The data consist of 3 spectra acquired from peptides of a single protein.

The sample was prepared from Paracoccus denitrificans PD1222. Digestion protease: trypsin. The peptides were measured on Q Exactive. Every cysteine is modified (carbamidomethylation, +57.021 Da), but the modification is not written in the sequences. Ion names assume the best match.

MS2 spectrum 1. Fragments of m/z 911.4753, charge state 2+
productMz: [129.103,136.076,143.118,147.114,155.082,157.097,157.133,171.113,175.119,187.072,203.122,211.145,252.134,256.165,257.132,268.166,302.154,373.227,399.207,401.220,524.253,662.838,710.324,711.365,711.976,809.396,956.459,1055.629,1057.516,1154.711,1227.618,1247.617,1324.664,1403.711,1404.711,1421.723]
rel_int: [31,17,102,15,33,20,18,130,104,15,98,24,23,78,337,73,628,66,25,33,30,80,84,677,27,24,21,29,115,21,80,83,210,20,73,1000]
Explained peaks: 143.118 (a_2+); 155.082 (internal PG); 171.113 (b_2+); 175.119 (y_1+); 252.134 (internal PPG); 268.166 (internal PGL); 302.154 (b_3+); 373.227 (a_4+); 401.220 (b_4+); 524.253 (y_4+); 662.838 (y_11++); 710.324 (y_5+); 711.365 (y_12++); 809.396 (y_6+); 956.459 (y_7+); 1057.516 (y_8+); 1227.618 (y_10+); 1324.664 (y_11+); 1403.711 (y_12-H2O+); 1404.711 (y_12-NH3+); 1421.723 (y_12+)
Top hit: GLMVPPGLTFVWFSDR (almost certain)

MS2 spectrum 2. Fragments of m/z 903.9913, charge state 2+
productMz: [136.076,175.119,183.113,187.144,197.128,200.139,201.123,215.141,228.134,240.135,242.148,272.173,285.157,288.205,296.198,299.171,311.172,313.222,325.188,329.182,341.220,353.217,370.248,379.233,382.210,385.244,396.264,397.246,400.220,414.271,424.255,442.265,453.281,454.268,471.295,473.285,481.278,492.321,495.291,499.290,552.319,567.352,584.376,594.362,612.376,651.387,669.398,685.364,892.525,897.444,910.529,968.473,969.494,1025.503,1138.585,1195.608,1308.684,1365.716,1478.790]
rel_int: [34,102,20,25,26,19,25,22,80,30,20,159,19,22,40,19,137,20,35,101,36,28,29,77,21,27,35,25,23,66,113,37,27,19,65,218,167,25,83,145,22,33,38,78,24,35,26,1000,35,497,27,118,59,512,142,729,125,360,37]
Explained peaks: 175.119 (y_1+); 183.113 (internal VT-H2O); 187.144 (internal TL-CO); 197.128 (internal TL-H2O); 200.139 (a_3+); 201.123 (internal VT); 215.141 (internal TL); 228.134 (b_3+); 242.148 (internal LGA); 288.205 (y_2+); 299.171 (internal NAL); 311.172 (b_4-H2O+); 329.182 (b_4+); 341.220 (internal LGIG); 385.244 (internal TLGI); 414.271 (a_5+); 424.255 (b_5-H2O+); 442.265 (b_5+); 471.295 (a_6+); 473.285 (y_4+); 481.278 (b_6-H2O+); 499.290 (b_6+); 584.376 (a_7+); 594.362 (b_7-H2O+); 612.376 (b_7+); 651.387 (b_8-H2O+); 669.398 (b_8+); 685.364 (y_6+); 892.525 (b_11-H2O+); 897.444 (y_8+); 910.529 (b_11+); 968.473 (y_9+); 1025.503 (y_10+); 1138.585 (y_11+); 1195.608 (y_12+); 1308.684 (y_13+); 1365.716 (y_14+); 1478.790 (y_15+)
Top hit: AGVTLGIGLGAPDPDNALR (almost certain)

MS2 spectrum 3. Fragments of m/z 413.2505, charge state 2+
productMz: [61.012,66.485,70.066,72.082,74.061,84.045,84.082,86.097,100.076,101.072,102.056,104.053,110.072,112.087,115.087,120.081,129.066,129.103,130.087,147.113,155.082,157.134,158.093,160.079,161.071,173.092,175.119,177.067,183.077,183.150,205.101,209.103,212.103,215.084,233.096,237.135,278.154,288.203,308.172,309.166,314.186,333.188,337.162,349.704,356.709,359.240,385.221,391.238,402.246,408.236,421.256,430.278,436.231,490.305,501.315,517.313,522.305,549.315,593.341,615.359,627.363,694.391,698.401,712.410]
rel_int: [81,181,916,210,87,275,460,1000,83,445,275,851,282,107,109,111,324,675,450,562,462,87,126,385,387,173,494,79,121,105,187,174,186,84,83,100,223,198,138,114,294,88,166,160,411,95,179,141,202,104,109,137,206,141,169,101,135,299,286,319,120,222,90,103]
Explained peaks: 70.066 (Imm-P); 86.097 (Imm-L/I); 112.087 (Imm-R-NH3); 158.093 (y_1-NH3+); 175.119 (y_1+); 183.150 (a_2+); 288.203 (y_2+); 356.709 (y_7++); 359.240 (y_3+); 430.278 (y_4+); 501.315 (y_5+); 615.359 (y_6+); 712.410 (y_7+)
Top hit: LPNAAALR (almost certain)
Probably co-isolated: MTATFVR/2 at m/z 413.22, with 233.096 (b_2+); 421.256 (y_3+); 522.305 (y_4+); 593.341 (y_5+); 694.391 (y_6+)

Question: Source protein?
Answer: Aminotransferase, class V (Pden_0729, A1AZZ7).

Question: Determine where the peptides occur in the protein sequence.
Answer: GLMVPPGLTFVWFSDR (196-211), LPNAAALR (312-319), AGVTLGIGLGAPDPDNALR (326-344).

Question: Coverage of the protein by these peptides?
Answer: The peptides cover 43 of the 390 residues, i.e. 11%.